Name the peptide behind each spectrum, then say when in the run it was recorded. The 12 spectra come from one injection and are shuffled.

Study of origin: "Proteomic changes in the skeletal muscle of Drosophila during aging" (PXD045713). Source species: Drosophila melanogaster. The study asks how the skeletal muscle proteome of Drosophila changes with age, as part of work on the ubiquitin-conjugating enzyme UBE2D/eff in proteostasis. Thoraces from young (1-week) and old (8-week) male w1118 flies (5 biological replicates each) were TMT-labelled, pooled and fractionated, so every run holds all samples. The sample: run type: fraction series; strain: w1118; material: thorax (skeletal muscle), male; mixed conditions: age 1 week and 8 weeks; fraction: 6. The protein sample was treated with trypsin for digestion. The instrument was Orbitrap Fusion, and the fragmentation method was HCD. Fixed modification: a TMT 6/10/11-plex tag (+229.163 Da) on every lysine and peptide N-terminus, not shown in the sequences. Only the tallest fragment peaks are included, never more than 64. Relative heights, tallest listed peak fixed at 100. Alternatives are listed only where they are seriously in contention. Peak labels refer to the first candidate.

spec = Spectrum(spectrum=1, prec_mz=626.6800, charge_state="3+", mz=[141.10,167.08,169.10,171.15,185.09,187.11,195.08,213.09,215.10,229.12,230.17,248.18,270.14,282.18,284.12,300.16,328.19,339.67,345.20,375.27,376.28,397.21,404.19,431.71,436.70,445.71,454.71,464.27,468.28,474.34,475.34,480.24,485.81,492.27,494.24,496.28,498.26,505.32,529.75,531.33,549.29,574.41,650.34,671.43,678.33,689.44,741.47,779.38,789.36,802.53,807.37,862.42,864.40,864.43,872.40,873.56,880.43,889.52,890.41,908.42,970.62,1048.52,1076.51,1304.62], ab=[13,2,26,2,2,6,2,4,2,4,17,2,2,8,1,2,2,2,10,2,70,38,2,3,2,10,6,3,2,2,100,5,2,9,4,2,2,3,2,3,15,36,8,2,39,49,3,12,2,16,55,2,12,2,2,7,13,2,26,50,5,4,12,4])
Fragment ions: {"376.28": "y1", "475.34": "y2", "574.41": "y3", "689.44": "y4", "802.53": "y5", "873.56": "y6", "970.62": "y7", "485.81": "y7++", "345.20": "b1", "492.27": "b2", "549.29": "b3", "678.33": "b4", "807.37": "b5", "908.42": "b6", "1076.51": "b8", "1304.62": "b10", "671.43": "y4-H2O", "789.36": "b5-H2O", "890.41": "b6-H2O", "464.27": "a2", "650.34": "a4", "779.38": "a5", "880.43": "a6", "1048.52": "a8", "141.10": "int(PA-CO)", "169.10": "int(PA)", "187.11": "int(DV-CO)", "215.10": "int(DV)", "229.12": "int(LD)", "270.14": "int(TPA)", "282.18": "int(PAL)", "300.16": "int(ALD)", "328.19": "int(LDV)", "397.21": "int(PALD)", "496.28": "int(PALDV)", "230.17": "tag ion"}
Peptide call: DFGEETPALDVVK (0.99)
Retention time: 85.3 min

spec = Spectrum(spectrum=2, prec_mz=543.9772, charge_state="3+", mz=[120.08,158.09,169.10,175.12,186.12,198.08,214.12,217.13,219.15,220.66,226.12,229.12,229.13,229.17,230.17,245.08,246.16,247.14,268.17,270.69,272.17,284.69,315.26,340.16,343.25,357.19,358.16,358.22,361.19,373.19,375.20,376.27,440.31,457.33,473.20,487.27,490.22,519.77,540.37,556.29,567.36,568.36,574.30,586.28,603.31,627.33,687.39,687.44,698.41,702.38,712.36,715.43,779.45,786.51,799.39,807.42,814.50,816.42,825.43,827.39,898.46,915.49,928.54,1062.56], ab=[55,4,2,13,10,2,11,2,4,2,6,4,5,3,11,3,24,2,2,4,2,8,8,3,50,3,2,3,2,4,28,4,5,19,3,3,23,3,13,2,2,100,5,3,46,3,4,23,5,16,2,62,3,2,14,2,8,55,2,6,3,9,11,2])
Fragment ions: {"175.12": "y1", "246.16": "y2", "375.20": "y3", "490.22": "y4", "603.31": "y5", "702.38": "y6", "816.42": "y7", "915.49": "y8", "1062.56": "y9", "343.25": "b1", "440.31": "b2", "568.36": "b3", "715.43": "b4", "814.50": "b5", "928.54": "b6", "158.09": "y1-NH3", "229.13": "y2-NH3", "357.19": "y3-H2O", "473.20": "y4-NH3", "586.28": "y5-NH3", "799.39": "y7-NH3", "898.46": "y8-NH3", "698.41": "b4-NH3", "315.26": "a1", "540.37": "a3", "687.44": "a4", "786.51": "a5", "186.12": "int(VN-CO)", "214.12": "int(VN)", "219.15": "int(FV-CO)", "226.12": "int(PQ)", "229.12": "int(LD)", "245.08": "int(DE)", "247.14": "int(FV)", "358.16": "int(LDE)", "361.19": "int(FVN)", "373.19": "int(PQF)", "120.08": "Imm-F", "230.17": "tag ion"}
Peptide call: LPQFVNVLDEAR (0.99)
Retention time: 113.3 min

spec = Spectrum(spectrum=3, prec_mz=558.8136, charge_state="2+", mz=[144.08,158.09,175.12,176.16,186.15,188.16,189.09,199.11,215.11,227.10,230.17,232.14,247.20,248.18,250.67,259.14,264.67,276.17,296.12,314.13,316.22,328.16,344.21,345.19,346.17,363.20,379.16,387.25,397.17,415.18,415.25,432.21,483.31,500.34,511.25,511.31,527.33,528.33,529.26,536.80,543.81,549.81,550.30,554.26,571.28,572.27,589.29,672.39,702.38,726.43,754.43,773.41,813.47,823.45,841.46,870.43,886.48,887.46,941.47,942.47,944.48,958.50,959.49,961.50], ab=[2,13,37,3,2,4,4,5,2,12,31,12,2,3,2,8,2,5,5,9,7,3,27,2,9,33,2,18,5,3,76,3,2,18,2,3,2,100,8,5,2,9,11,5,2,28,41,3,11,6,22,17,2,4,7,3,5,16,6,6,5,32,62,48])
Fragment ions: {"175.12": "y1", "276.17": "y2", "363.20": "y3", "589.29": "y5", "702.38": "y6", "773.41": "y7", "344.21": "b1", "415.25": "b2", "528.33": "b3", "754.43": "b5", "841.46": "b6", "158.09": "y1-NH3", "259.14": "y2-NH3", "345.19": "y3-H2O", "346.17": "y3-NH3", "571.28": "y5-H2O", "572.27": "y5-NH3", "511.31": "b3-NH3", "823.45": "b6-H2O", "316.22": "a1", "387.25": "a2", "500.34": "a3", "726.43": "a5", "813.47": "a6", "549.81": "prec-H2O++", "550.30": "prec-NH3++", "189.09": "int(ST)", "199.11": "int(PE-CO)", "227.10": "int(PE)", "296.12": "int(PES-H2O)", "314.13": "int(PES)", "415.18": "int(PEST)", "230.17": "tag ion"}
Peptide call: NAIPESTR (0.99)
Retention time: 29.5 min

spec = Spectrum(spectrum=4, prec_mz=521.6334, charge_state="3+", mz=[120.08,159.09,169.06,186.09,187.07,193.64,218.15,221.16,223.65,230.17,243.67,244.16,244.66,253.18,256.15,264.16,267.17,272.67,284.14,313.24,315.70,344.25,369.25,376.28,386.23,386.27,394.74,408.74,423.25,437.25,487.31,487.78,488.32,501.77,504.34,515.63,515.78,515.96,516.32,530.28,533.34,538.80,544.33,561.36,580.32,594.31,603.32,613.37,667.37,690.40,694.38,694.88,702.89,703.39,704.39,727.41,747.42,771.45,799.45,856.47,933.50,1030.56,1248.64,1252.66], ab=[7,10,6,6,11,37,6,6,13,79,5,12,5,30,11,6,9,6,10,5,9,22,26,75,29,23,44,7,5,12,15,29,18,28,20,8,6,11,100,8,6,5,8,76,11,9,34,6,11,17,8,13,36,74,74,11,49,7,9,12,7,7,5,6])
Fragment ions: {"376.28": "y1", "504.34": "y2", "561.36": "y3", "690.40": "y4", "747.42": "y5", "933.50": "y6", "1030.56": "y7", "515.78": "y7++", "386.27": "b1", "193.64": "b1++", "533.34": "b2", "267.17": "b2++", "315.70": "b3++", "408.74": "b4++", "437.25": "b5++", "501.77": "b6++", "530.28": "b7++", "594.31": "b8++", "487.31": "y2-NH3", "244.16": "y2-NH3++", "544.33": "y3-NH3", "272.67": "y3-NH3++", "516.32": "b2-NH3", "613.37": "b3-NH3", "799.45": "b4-NH3", "856.47": "b5-NH3", "515.63": "prec-H2O+++", "515.96": "prec-NH3+++", "169.06": "int(GE-H2O)", "186.09": "int(GQ)", "187.07": "int(GE)", "256.15": "int(PW-CO)", "284.14": "int(PW)", "120.08": "Imm-F", "159.09": "Imm-W", "230.17": "tag ion"}
Peptide call: RFPWGEGQK (0.99)
Retention time: 49.7 min

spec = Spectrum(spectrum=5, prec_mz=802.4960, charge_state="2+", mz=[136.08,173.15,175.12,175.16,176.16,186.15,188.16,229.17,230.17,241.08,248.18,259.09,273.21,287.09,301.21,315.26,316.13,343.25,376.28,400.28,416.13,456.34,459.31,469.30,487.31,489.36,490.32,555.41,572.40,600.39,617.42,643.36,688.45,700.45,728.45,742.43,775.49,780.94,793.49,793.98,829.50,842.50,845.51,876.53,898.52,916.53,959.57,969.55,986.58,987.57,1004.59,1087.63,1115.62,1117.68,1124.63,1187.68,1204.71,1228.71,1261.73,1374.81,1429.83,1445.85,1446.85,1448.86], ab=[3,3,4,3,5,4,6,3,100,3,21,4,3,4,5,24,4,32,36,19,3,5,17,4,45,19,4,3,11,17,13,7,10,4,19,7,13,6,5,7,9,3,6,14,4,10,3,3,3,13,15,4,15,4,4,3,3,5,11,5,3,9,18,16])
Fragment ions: {"376.28": "y1", "489.36": "y2", "617.42": "y3", "688.45": "y4", "775.49": "y5", "876.53": "y6", "1004.59": "y7", "1117.68": "y8", "1204.71": "y9", "1261.73": "y10", "343.25": "b1", "400.28": "b2", "487.31": "b3", "600.39": "b4", "728.45": "b5", "829.50": "b6", "916.53": "b7", "987.57": "b8", "1115.62": "b9", "1228.71": "b10", "986.58": "y7-H2O", "1187.68": "y9-NH3", "469.30": "b3-H2O", "898.52": "b7-H2O", "969.55": "b8-H2O", "315.26": "a1", "459.31": "a3", "572.40": "a4", "700.45": "a5", "959.57": "a8", "1087.63": "a9", "793.49": "prec-H2O++", "793.98": "prec-NH3++", "230.17": "tag ion"}
Peptide call: LGSIQTSAQLK (0.99)
Retention time: 63.9 min

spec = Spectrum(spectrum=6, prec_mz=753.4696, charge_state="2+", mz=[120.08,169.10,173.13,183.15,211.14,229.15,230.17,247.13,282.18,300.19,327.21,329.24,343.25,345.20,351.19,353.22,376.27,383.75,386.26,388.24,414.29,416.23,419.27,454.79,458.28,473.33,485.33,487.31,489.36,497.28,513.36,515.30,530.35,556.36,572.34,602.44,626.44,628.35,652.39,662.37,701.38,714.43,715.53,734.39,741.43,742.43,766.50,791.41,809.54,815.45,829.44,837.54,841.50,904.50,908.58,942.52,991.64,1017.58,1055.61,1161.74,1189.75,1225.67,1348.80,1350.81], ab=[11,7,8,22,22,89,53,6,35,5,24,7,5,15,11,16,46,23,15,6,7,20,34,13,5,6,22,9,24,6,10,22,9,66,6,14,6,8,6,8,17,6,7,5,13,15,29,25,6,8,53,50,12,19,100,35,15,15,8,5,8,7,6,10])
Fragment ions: {"376.27": "y1", "489.36": "y2", "602.44": "y3", "715.53": "y4", "991.64": "y6", "1161.74": "y8", "345.20": "b1", "416.23": "b2", "515.30": "b3", "662.37": "b4", "791.41": "b5", "904.50": "b6", "1017.58": "b7", "388.24": "a2", "487.31": "a3", "120.08": "Imm-F", "230.17": "tag ion"}
Peptide call: DAVFELLLK (0.99)
Retention time: 135.2 min

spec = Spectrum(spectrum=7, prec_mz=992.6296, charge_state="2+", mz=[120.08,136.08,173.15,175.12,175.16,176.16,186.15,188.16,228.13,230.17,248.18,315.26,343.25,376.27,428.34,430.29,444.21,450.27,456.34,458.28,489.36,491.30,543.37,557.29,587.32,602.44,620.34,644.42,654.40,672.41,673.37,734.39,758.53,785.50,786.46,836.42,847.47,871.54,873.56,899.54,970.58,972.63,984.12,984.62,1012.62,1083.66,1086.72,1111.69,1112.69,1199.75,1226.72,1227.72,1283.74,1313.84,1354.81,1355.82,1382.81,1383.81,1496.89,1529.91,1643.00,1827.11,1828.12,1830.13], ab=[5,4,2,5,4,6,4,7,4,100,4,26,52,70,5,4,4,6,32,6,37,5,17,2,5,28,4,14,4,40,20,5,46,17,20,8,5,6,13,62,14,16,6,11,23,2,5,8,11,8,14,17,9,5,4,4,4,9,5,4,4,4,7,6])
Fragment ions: {"376.27": "y1", "489.36": "y2", "602.44": "y3", "758.53": "y5", "873.56": "y6", "972.63": "y7", "1199.75": "y9", "343.25": "b1", "456.34": "b2", "543.37": "b3", "672.41": "b4", "785.50": "b5", "899.54": "b6", "1012.62": "b7", "1111.69": "b8", "1226.72": "b9", "1283.74": "b10", "1382.81": "b11", "654.40": "b4-H2O", "315.26": "a1", "428.34": "a2", "644.42": "a4", "871.54": "a6", "1354.81": "a11", "984.12": "prec-NH3++", "228.13": "int(LN)", "444.21": "int(SELN)", "230.17": "tag ion", "984.62": "prec-NH3++ isotope", "1112.69": "b8 isotope", "1227.72": "b9 isotope", "1355.82": "a11 isotope"}
Peptide call: LLSELNIVDGVILK (0.99)
Retention time: 142.8 min

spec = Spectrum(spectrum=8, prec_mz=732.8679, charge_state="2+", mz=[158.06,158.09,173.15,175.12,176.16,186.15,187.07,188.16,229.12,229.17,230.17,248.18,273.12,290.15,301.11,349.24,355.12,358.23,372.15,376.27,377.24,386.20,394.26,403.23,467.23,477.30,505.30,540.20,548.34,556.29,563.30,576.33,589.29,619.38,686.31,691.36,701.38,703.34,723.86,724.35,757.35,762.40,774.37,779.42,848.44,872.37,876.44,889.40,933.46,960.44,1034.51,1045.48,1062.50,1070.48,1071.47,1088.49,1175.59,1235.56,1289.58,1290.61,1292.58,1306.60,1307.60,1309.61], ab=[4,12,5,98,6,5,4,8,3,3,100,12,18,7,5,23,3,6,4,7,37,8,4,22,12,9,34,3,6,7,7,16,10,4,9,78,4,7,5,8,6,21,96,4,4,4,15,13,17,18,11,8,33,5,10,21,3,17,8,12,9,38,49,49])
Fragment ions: {"175.12": "y1", "290.15": "y2", "403.23": "y3", "589.29": "y5", "703.34": "y6", "774.37": "y7", "889.40": "y8", "960.44": "y9", "1088.49": "y10", "377.24": "b1", "505.30": "b2", "576.33": "b3", "691.36": "b4", "762.40": "b5", "876.44": "b6", "933.46": "b7", "1062.50": "b8", "1175.59": "b9", "1290.61": "b10", "158.09": "y1-NH3", "273.12": "y2-NH3", "386.20": "y3-NH3", "686.31": "y6-NH3", "757.35": "y7-NH3", "872.37": "y8-NH3", "1070.48": "y10-H2O", "1071.47": "y10-NH3", "1045.48": "b8-NH3", "349.24": "a1", "477.30": "a2", "548.34": "a3", "848.44": "a6", "1034.51": "a8", "723.86": "prec-H2O++", "724.35": "prec-NH3++", "187.07": "int(AD)", "229.12": "int(ID)", "301.11": "int(DAN)", "372.15": "int(ADAN)", "230.17": "tag ion"}
Peptide call: FQADANGEIDR (0.99)
Retention time: 36.5 min

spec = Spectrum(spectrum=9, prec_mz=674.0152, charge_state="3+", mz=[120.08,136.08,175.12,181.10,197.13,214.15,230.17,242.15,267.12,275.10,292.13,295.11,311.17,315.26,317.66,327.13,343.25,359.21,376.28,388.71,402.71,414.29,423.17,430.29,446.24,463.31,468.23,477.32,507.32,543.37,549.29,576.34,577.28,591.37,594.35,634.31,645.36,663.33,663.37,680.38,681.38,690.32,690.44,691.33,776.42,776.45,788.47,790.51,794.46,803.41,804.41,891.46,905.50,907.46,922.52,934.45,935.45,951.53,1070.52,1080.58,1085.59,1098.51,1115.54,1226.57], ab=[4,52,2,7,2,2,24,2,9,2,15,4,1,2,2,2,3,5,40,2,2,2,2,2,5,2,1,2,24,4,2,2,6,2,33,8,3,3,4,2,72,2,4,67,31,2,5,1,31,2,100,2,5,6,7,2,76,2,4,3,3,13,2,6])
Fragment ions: {"376.28": "y1", "507.32": "y2", "594.35": "y3", "681.38": "y4", "794.46": "y5", "922.52": "y6", "1085.59": "y7", "359.21": "b1", "446.24": "b2", "577.28": "b3", "634.31": "b4", "691.33": "b5", "804.41": "b6", "935.45": "b7", "1098.51": "b8", "1226.57": "b9", "576.34": "y3-H2O", "663.37": "y4-H2O", "776.45": "y5-H2O", "905.50": "y6-NH3", "549.29": "a3", "663.33": "a5", "776.42": "a6", "907.46": "a7", "1070.52": "a8", "214.15": "int(QL-CO)", "242.15": "int(QL)", "267.12": "int(MY-CO)", "292.13": "int(YQ)", "295.11": "int(MY)", "423.17": "int(MYQ)", "136.08": "Imm-Y", "230.17": "tag ion"}
Peptide call: ESMGGIMYQLSSMK (0.99)
Retention time: 107.2 min

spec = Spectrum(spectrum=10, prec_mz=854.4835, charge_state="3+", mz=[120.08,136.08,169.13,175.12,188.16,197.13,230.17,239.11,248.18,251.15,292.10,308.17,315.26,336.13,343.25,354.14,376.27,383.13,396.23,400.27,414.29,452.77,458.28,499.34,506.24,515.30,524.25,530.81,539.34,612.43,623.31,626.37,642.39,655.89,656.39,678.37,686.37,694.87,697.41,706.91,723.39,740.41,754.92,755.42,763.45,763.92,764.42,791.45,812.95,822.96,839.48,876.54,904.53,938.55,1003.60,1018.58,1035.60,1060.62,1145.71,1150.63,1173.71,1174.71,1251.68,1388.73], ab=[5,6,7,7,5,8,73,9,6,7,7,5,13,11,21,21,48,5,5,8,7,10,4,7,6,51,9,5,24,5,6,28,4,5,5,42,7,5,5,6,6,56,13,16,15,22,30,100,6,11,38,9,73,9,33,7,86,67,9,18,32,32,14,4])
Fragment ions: {"376.27": "y1", "539.34": "y2", "626.37": "y3", "740.41": "y4", "839.48": "y5", "938.55": "y6", "1035.60": "y7", "1150.63": "y8", "1251.68": "y9", "1388.73": "y10", "694.87": "y10++", "343.25": "b1", "400.27": "b2", "515.30": "b3", "678.37": "b4", "791.45": "b5", "904.53": "b6", "1003.60": "b7", "1060.62": "b8", "1173.71": "b9", "655.89": "b10++", "763.92": "b12++", "723.39": "y4-NH3", "1018.58": "y7-NH3", "697.41": "b11-H2O++", "754.92": "b12-H2O++", "315.26": "a1", "763.45": "a5", "876.54": "a6", "1145.71": "a9", "169.13": "int(PV-CO)", "197.13": "int(PV)", "239.11": "int(HT)", "251.15": "int(LH)", "308.17": "int(GLH)", "336.13": "int(HTD-H2O)", "354.14": "int(HTD)", "136.08": "Imm-Y", "230.17": "tag ion", "656.39": "b10++ isotope", "755.42": "b12-H2O++ isotope", "764.42": "b12++ isotope", "1174.71": "b9 isotope"}
Peptide call: LGDYLIVGLHTDPVVNSYK (0.99)
Retention time: 115.0 min

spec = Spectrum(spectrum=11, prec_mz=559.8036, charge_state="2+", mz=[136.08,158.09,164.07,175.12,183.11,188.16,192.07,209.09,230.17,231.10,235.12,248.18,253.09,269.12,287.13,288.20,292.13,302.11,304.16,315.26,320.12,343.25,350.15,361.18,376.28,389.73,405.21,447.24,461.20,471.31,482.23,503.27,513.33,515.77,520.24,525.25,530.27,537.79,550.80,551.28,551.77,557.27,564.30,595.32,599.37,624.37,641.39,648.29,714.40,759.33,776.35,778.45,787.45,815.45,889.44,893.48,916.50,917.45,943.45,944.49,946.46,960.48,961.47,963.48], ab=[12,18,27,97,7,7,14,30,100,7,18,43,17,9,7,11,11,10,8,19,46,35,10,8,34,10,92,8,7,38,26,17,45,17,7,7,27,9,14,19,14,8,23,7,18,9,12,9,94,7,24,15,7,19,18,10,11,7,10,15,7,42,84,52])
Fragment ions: {"175.12": "y1", "304.16": "y2", "405.21": "y3", "520.24": "y4", "648.29": "y5", "776.35": "y6", "343.25": "b1", "471.31": "b2", "599.37": "b3", "714.40": "b4", "815.45": "b5", "944.49": "b6", "158.09": "y1-NH3", "287.13": "y2-NH3", "759.33": "y6-NH3", "315.26": "a1", "787.45": "a5", "916.50": "a6", "550.80": "prec-H2O++", "230.17": "tag ion"}
Peptide call: LQQDTER (0.99)
Retention time: 28.8 min

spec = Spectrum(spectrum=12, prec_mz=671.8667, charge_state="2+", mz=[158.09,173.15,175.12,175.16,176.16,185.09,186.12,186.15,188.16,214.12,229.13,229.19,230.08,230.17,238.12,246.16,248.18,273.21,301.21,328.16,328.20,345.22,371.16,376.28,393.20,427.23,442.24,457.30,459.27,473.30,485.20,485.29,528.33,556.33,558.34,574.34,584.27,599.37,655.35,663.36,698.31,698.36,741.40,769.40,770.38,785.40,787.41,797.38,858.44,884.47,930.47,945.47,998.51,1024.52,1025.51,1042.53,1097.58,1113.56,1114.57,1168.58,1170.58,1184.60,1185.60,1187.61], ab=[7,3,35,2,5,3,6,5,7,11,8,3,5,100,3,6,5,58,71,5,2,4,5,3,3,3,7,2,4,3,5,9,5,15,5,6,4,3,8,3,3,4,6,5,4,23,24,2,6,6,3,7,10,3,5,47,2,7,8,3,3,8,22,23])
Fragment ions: {"175.12": "y1", "246.16": "y2", "345.22": "y3", "459.27": "y4", "558.34": "y5", "787.41": "y7", "858.44": "y8", "945.47": "y9", "1042.53": "y10", "301.21": "b1", "485.29": "b3", "556.33": "b4", "785.40": "b6", "884.47": "b7", "998.51": "b8", "1097.58": "b9", "158.09": "y1-NH3", "229.13": "y2-NH3", "328.20": "y3-NH3", "442.24": "y4-NH3", "655.35": "y6-NH3", "769.40": "y7-H2O", "770.38": "y7-NH3", "1024.52": "y10-H2O", "1025.51": "y10-NH3", "273.21": "a1", "457.30": "a3", "528.33": "a4", "185.09": "int(PS)", "186.12": "int(NV-CO)", "214.12": "int(NV)", "230.08": "int(DN)", "328.16": "int(NVN)", "371.16": "int(PSAD)", "427.23": "int(NVNV)", "485.20": "int(PSADN)", "584.27": "int(PSADNV)", "230.17": "tag ion"}
Peptide call: APSADNVNVAR (0.99)
Retention time: 30.1 min